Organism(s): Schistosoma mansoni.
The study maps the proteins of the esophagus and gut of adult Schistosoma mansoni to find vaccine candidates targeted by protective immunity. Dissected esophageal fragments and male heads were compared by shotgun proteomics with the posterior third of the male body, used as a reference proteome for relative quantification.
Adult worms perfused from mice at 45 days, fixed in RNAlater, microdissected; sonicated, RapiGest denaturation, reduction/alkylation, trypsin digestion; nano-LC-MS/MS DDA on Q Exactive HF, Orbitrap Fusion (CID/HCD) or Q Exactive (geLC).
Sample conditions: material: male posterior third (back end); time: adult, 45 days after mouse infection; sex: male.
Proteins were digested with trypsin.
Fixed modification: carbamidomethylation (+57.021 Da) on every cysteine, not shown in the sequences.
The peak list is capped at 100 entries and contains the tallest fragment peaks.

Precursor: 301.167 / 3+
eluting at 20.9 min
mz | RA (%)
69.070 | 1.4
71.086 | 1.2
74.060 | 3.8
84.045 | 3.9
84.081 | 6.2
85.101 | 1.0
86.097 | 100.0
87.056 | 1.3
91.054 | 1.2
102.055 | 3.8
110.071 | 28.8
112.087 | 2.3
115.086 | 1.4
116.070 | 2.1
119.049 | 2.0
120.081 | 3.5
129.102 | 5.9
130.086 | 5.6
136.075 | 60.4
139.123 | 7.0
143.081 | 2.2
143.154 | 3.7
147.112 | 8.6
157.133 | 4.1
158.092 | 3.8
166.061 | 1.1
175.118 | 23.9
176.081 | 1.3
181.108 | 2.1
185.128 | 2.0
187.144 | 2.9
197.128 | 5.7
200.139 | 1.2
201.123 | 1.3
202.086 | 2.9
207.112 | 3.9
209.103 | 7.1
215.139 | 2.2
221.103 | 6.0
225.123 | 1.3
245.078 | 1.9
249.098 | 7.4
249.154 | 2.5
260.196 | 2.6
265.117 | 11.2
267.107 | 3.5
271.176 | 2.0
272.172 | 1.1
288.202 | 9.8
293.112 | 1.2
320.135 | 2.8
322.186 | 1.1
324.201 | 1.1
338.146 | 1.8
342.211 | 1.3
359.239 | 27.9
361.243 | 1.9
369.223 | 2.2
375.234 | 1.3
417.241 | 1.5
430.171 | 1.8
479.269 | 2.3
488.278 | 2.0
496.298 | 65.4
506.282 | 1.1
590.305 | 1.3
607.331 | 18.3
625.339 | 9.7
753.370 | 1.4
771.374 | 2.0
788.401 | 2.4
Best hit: LYEHALR
Probability: 0.99
Other possibilities: none close
Mods: none; Theoretical neutral mass: 900.4818 Da; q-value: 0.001; Protein: Proteasome regulatory subunit-related (G4LX66); Position in protein: 316-322; Protein's organism: Schistosoma mansoni; Precursor neutral mass: 900.479 Da
Peak identities: immonium E-H2O (84.045), immonium L/I (86.097), immonium E (102.055), immonium H (110.071), immonium R-NH3 (112.087), immonium Y (136.075), AL-CO internal (157.133), y1-NH3 (158.092), y1 (175.118), HA-CO internal (181.108), AL internal (185.128), HA internal (209.103), EH-H2O internal (249.098), YE-CO internal (265.117), EH internal (267.107), y2-NH3 (271.176), y2 (288.202), YE internal (293.112), EHA-H2O internal (320.135), HAL internal (322.186), EHA internal (338.146), y3-NH3 (342.211), y3 (359.239), YEH internal (430.171), y4-NH3 (479.269), y4 (496.298), y5-H2O (607.331), y5 (625.339), y6-NH3 (771.374), y6 (788.401)